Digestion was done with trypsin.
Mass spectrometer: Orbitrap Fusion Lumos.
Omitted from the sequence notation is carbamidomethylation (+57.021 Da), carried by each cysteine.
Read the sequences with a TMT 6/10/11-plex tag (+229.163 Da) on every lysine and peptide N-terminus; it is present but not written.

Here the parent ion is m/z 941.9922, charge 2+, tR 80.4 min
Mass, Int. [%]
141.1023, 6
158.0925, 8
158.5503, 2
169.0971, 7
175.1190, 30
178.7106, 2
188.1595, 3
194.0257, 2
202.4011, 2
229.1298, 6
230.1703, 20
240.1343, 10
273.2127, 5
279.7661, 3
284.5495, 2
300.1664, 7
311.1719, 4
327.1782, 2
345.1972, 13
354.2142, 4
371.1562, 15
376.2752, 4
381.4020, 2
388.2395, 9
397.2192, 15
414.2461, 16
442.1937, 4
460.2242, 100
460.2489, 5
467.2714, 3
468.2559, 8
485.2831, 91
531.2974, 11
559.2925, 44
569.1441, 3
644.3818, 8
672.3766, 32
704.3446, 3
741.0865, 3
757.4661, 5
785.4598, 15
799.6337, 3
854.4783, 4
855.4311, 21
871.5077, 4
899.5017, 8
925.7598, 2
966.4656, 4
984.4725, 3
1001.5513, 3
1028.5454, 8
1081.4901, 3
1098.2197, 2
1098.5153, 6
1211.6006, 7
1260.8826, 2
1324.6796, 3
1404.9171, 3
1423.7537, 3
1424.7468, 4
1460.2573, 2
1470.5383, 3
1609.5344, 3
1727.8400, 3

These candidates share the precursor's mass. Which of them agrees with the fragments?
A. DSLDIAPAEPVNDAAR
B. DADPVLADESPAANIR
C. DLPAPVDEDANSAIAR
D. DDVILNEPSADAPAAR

Candidate D: DDVILNEPSADAPAAR.

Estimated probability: 99%
Peak labels: y1 175.1190 | y4 414.2461 | y5 485.2831 | y9 855.4311 | y10 984.4725 | y11 1098.5153 | y12 1211.6006 | y13 1324.6796 | y14 1423.7537 | b1 345.1972 | b2 460.2242 | b3 559.2925 | b4 672.3766 | b5 785.4598 | b6 899.5017 | b7 1028.5454 | y1-NH3 158.0925 | y2-NH3 229.1298 | y3-NH3 300.1664 | y4-NH3 397.2192 | y5-NH3 468.2559 | y10-H2O 966.4656 | y11-NH3 1081.4901 | a3 531.2974 | a4 644.3818 | a5 757.4661 | a6 871.5077 | int AP-CO 141.1023 | int AP 169.0971 | int APA 240.1343 | int APAA 311.1719 | int PSAD 371.1562 | int PSADA 442.1937 | tag ion 230.1703 | y14 M+1 1424.7468